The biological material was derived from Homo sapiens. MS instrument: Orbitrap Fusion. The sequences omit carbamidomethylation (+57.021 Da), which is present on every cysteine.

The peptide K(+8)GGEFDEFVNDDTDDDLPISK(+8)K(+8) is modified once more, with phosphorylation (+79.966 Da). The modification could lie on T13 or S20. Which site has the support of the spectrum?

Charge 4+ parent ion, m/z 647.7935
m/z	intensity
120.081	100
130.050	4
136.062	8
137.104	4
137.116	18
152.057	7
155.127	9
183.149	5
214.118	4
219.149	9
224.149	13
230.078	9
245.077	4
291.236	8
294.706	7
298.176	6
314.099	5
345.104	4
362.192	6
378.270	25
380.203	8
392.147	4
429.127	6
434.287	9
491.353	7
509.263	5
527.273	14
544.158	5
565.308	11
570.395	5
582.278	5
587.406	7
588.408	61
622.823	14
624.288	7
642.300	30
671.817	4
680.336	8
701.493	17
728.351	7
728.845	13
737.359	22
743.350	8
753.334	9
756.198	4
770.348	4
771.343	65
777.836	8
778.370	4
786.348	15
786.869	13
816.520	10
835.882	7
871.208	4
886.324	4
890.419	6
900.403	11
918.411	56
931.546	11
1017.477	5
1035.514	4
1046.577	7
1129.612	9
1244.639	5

The location is T13: K(+8)GGEFDEFVNDDT(ph)DDDLPISK(+8)K(+8). The ions y3 at 378.270, y5 at 588.408 and y6 at 701.493 fit T13 and not S20.

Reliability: firm, 99%
Fragment matches: F immonium = 120.08, b7 = 771.34, y5 = 588.41, b8 = 918.41, b6 = 642.30, y3 = 378.27, y13-H3PO4++ = 737.36, y1-H2O = 137.12, y6 = 701.49, y13++ = 786.35, y11-H3PO4++ = 622.82, b5 = 527.27, int(SK(+8)) = 224.15, b8-H2O = 900.40, y8 = 931.55, y10-H3PO4++ = 565.31, y7 = 816.52, b7-H2O = 753.33, int(ND) = 230.08, y1 = 155.13, y10-H3PO4 = 1129.61, int(PISK(+8)) = 434.29, y2 = 291.24, y12-H3PO4++ = 680.34, y13-NH3++ = 777.84, a7 = 743.35, b4 = 380.20, y14++ = 835.88, b6-H2O = 624.29, y4 = 491.35, y5++ = 294.71, y9 = 1046.58, a8 = 890.42, b4-H2O = 362.19, int(PIS) = 298.18, y5-H2O = 570.40, y11-H3PO4 = 1244.64, b9 = 1017.48, b5-H2O = 509.26, int(DE) = 245.08, int(EFD) = 392.15, y11++ = 671.82, int(NDD) = 345.10, int(VN) = 214.12